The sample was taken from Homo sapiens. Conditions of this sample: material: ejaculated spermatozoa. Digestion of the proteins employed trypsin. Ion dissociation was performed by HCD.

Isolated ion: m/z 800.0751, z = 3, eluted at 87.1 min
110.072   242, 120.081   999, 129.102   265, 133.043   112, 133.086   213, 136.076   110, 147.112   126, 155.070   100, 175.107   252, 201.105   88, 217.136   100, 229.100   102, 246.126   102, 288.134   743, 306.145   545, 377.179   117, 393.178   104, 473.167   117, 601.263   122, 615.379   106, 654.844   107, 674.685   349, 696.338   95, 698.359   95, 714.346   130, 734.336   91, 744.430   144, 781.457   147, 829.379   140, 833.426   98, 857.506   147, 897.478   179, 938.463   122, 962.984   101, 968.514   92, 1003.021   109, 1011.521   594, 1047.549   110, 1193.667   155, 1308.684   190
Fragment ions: y1 +K at 147.112 | y5 at 615.379 | y6 +E at 744.430 | y7 +L at 857.506 | y10 +QAH at 1193.667 | y11 +N[+0.9840] at 1308.684 | y11^2+ at 654.844 | y15^2+ at 897.478 | y16^2+ +M at 962.984 | y17^2+ +P at 1011.521 | y18^3+ +A at 698.359 | b3 +ASF at 306.145 | b4 +A at 377.179 | y1-H2O at 129.102 | y17-NH3^2+ at 1003.021 | b3-H2O at 288.134 | int PM-CO at 201.105 | int PM at 229.100 | int PMED at 473.167 | int PMEDK at 601.263 | int PMEDKL at 714.346 | immonium H at 110.072 | immonium F at 120.081
Shortlist:
1) ASFAPMEDKLN[+0.9840]QAHLEVQQLK (confidence 90%)
2) ASFAPMEDKLNQ[+0.9840]AHLEVQQLK (confidence 5%)
PTMs: deamidation on N11 | Calculated monoisotopic mass: 2397.1998 Da | Precursor mass error: +1.5 ppm | Protein: Outer dense fiber protein 2 (ODF2, Q5BJF6) | Organism: Homo sapiens | Measured neutral mass: 2397.203 Da